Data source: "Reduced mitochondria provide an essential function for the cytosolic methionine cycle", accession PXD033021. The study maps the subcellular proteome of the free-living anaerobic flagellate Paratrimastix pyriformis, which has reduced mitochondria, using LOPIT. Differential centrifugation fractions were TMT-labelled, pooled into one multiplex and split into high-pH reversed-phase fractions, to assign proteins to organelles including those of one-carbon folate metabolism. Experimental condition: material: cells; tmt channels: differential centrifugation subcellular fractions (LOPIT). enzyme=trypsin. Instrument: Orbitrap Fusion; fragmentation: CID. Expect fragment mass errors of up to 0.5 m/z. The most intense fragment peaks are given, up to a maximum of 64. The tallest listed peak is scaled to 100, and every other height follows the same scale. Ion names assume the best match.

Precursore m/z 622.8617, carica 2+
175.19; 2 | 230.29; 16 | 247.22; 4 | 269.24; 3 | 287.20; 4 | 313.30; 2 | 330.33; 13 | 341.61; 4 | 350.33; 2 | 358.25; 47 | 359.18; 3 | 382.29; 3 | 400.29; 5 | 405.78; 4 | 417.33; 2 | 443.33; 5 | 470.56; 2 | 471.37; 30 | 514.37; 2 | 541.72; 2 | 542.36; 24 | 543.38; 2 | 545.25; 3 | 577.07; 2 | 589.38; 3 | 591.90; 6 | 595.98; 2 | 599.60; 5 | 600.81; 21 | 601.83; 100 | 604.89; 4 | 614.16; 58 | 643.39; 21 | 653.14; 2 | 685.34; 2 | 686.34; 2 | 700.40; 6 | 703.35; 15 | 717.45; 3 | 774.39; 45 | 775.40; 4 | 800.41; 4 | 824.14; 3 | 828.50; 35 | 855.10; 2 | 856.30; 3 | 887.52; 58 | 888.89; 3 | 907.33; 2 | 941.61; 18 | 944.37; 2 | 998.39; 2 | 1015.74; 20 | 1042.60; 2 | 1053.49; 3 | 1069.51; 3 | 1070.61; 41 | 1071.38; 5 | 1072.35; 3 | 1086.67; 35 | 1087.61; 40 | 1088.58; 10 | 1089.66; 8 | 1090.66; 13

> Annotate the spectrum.
ion	m/z
y1	175.19
y2-NH3	287.20
a1	330.33
b1	358.25
b1 M+1	359.18
y3-NH3	400.29
y3	417.33
a2	443.33
b2	471.37
a3	514.37
b3	542.36
b3 M+1	543.38
y4	545.25
parent-H2O²⁺	614.16
b4	643.39
y6-H2O	685.34
y6-NH3	686.34
b5	700.40
y6	703.35
y7	774.39
y7 M+1	775.40
b6	828.50
y8	887.52
b7	941.61
a8	1042.60
b8-NH3	1053.49
b8	1070.61

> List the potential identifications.
[TMT6plex]-QIATGQLER
Estimated confidence: 99%
Not ruled out: n/a

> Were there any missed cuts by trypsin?
No missed cleavages.

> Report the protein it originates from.
Guanylate-binding protein 2 (PAPYR_4649, A0ABQ8ULM7), residues 547 to 555.

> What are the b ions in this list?
b1, b2, b3, b4, b5, b6, b7 and b8.